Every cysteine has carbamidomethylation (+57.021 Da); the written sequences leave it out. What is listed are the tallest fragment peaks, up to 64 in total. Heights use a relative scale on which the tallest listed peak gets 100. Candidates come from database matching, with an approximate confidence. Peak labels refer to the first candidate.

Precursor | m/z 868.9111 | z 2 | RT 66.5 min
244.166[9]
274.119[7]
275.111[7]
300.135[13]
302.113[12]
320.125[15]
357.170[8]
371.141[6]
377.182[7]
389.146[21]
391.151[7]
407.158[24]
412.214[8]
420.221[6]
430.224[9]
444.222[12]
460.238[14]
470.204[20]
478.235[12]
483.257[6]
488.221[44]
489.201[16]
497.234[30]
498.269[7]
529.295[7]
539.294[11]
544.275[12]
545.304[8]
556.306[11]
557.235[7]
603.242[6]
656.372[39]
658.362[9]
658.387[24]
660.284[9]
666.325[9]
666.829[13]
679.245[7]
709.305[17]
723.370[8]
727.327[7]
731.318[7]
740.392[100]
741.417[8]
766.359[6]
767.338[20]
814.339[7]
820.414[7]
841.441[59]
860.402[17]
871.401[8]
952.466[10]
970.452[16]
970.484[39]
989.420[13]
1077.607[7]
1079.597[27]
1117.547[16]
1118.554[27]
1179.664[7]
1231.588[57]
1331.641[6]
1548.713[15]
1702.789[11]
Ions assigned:
y2: 244.166
y4: 430.224
y5: 544.275
y7: 740.392
y8: 841.441
y9: 970.484
y10: 1117.547
y11: 1231.588
y14: 1548.713
b3: 320.125
b4: 407.158
b7: 767.338
y4-H2O: 412.214
y7-NH3: 723.370
y9-H2O: 952.466
y14-NH3++: 766.359
b3-H2O: 302.113
b4-H2O: 389.146
b5-H2O: 488.221
b6-NH3: 603.242
prec-NH3++: 860.402
int PVNAD: 497.234
Interpretation: STMSVNFETPVNADPK - 0.99
PTMs: none; Precursor mass error: -0.6 ppm; Matched intensity: 53%; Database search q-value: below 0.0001; Protein: SAM50-like protein SPAC17C9.06 (SPAC17C9.06, Q10478); Residues: 176-191; Protein's organism: Schizosaccharomyces pombe; Stretches of unproven order: S1-T2, P10-V11, A13-D14, P15-K16

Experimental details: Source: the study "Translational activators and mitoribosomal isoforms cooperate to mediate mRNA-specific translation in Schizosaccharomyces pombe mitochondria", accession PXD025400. This sample is of Schizosaccharomyces pombe 927 origin. Recorded for this sample: material: mitochondria; extract: anti-cMyc immunoprecipitate. Protein digestion was performed with trypsin. Instrument used: timsTOF Pro.